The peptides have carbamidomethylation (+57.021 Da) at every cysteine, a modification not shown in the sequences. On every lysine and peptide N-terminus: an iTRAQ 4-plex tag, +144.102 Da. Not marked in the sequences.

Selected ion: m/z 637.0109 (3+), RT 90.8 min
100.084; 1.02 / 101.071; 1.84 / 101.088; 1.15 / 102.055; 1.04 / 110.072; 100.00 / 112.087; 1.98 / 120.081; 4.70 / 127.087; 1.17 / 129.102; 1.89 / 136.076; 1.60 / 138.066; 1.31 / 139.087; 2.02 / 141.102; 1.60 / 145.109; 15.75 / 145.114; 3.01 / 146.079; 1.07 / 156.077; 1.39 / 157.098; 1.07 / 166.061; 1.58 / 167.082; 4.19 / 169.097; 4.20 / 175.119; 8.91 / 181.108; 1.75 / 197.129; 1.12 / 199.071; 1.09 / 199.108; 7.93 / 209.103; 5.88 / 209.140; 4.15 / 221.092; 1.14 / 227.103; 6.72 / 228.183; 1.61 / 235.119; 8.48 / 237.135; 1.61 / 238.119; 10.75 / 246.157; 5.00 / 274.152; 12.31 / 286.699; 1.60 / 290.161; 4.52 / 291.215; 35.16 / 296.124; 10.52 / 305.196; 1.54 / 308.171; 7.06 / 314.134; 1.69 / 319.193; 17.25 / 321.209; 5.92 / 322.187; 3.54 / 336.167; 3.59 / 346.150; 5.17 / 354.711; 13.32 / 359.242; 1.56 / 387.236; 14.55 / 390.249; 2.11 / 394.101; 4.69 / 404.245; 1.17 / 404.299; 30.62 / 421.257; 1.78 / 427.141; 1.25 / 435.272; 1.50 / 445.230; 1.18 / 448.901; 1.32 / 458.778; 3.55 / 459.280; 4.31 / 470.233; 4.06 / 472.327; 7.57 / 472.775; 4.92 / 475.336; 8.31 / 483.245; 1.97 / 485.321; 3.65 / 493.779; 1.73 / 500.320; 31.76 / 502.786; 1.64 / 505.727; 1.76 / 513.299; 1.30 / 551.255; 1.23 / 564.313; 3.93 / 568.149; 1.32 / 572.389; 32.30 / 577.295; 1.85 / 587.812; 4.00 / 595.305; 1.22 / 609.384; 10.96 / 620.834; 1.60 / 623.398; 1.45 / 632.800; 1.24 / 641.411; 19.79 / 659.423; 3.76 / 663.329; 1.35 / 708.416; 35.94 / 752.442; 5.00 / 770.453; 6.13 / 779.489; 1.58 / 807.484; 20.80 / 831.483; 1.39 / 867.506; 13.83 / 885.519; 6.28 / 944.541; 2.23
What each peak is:
| m/z | ion |
|---|---|
| 291.215 | y1 +K |
| 404.299 | y2 +L |
| 475.336 | y3 +A |
| 572.389 | y4 +P |
| 286.699 | y4(2+) |
| 483.245 | y7(2+) +PES[Phospho] |
| 274.152 | b1 +E |
| 387.236 | b2 +L |
| 500.320 | b3 +L |
| 319.193 | b4(2+) +H |
| 708.416 | b5 +A |
| 354.711 | b5(2+) |
| 807.484 | b6 +V |
| 404.245 | b6(2+) |
| 944.541 | b7 +H |
| 472.775 | b7(2+) |
| 641.411 | y5-98 |
| 321.209 | y5-98(2+) |
| 770.453 | y6-98 |
| 867.506 | y7-98 |
| 502.786 | y8-98(2+) |
| 246.157 | a1 |
| 359.242 | a2 |
| 472.327 | a3 |
| 779.489 | a6 |
| 141.102 | internal PA-28 |
| 169.097 | internal PA |
| 181.108 | internal HA-28 |
| 199.108 | internal PE-28 |
| 209.103 | internal HA |
| 209.140 | internal VH-28 |
| 227.103 | internal PE |
| 235.119 | internal HP |
| 237.135 | internal VH |
| 308.171 | internal HAV |
| 322.187 | internal LHA |
| 394.101 | internal PES[Phospho] |
| 421.257 | internal LHAV |
| 435.272 | internal LLHA |
| 445.230 | internal HAVH |
| 102.055 | imm E |
| 110.072 | imm H |
| 145.109 | cleaved tag |
Suggested sequence: ELLHAVHPES[Phospho]PALK
Confidence in the match: 0.99
Modified residues: phosphorylation on S10
Theoretical neutral mass: 1908.0114 Da
Mass error: -0.3 ppm
Explained intensity: 77%
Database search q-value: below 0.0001
Organism: Mus musculus
Measured neutral mass: 1908.011 Da
Residues the ladder does not order: P8-S10

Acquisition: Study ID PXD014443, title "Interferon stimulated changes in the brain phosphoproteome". The sample comes from Mus musculus. Sample details: material: primary astrocytes; extract: singly phosphorylated peptides; fraction: 2. Protein digestion was performed with trypsin. The instrument in this experiment was Q Exactive.